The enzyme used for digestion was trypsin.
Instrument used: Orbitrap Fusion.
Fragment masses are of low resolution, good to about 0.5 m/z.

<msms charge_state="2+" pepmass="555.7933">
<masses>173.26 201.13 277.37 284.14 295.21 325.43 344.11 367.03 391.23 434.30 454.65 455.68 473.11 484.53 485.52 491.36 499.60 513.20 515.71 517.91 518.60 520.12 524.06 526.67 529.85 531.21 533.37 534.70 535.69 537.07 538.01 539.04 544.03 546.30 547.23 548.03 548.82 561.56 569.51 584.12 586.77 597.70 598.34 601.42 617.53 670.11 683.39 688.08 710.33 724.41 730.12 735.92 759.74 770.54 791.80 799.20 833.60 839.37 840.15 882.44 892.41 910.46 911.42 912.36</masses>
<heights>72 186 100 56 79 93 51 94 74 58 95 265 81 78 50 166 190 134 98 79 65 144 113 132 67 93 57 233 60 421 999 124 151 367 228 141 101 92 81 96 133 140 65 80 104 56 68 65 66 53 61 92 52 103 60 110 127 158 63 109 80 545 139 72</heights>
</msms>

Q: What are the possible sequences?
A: SLASNFGSSLK
P(correct): 0.98
Other candidates: none

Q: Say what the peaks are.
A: 173.26 a2, 201.13 b2, 434.30 y4, 473.11 b5, 491.36 y5, 546.30 prec-H2O(2+), 839.37 y8, 892.41 y9-H2O, 910.46 y9, 911.42 y9 13C

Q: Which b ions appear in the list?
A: b2 and b5.

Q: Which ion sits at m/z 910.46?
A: It is y9 at m/z 910.46: the last 9 residues (ASNFGSSLK), charge 1+.